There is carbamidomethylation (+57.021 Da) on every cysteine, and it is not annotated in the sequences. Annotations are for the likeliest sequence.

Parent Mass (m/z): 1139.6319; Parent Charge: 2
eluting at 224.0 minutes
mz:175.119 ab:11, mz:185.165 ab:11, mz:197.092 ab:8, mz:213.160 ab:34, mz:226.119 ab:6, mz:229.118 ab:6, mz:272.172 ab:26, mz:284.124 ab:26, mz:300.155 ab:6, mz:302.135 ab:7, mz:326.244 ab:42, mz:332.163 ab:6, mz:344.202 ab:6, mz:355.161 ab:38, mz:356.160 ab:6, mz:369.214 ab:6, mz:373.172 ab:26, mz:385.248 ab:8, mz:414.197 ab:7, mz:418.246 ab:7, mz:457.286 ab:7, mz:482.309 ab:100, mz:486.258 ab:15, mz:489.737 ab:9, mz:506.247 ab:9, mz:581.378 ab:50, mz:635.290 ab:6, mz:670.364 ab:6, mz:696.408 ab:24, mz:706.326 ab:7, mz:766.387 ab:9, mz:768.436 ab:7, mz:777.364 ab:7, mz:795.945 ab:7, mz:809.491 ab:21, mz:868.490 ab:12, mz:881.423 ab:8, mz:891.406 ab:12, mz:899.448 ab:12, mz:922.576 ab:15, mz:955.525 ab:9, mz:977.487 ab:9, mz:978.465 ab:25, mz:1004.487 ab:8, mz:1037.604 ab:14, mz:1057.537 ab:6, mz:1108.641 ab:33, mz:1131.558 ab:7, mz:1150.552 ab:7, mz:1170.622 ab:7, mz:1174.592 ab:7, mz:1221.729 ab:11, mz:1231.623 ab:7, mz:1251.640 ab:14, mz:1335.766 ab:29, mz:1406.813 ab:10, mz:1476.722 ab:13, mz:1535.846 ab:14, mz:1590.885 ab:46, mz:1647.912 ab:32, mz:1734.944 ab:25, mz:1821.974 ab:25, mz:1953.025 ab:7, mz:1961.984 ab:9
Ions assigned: 175.119 [y_1 +R], 272.172 [y_2 +P], 482.309 [y_4 +PL], 581.378 [y_5 +V], 696.408 [y_6 +D], 809.491 [y_7 +I], 922.576 [y_8 +I], 1037.604 [y_9 +D], 1108.641 [y_10 +A], 1221.729 [y_11 +I], 1335.766 [y_12 +N], 1406.813 [y_13 +A], 1590.885 [y_15 +PS], 795.945 [y_15²⁺], 1647.912 [y_16 +G], 1734.944 [y_17 +S], 1821.974 [y_18 +S], 1953.025 [y_19 +M], 213.160 [b_2 +IV], 326.244 [b_3 +L], 457.286 [b_4 +M], 1057.537 [b_11], 1170.622 [b_12 +I], 670.364 [b_7-H2O], 185.165 [a_2], 229.118 [internal DI], 300.155 [internal IAD], 332.163 [internal LMS], 344.202 [internal VLM], 414.197 [internal NIAD]
Sequences that fit:
1. IVLMSSGPSANIADIIDVPLPR, firm
Mass error: +3.9 ppm; Bond coverage: 18 of 21; Measured neutral mass: 2277.249 Da

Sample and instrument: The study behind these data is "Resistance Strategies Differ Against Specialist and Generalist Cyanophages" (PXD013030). The sample: organism: Synechococcus; treatment: cyanophage infection. Peptides were generated by digestion with trypsin. Spectra from Q Exactive, fragmentation method HCD.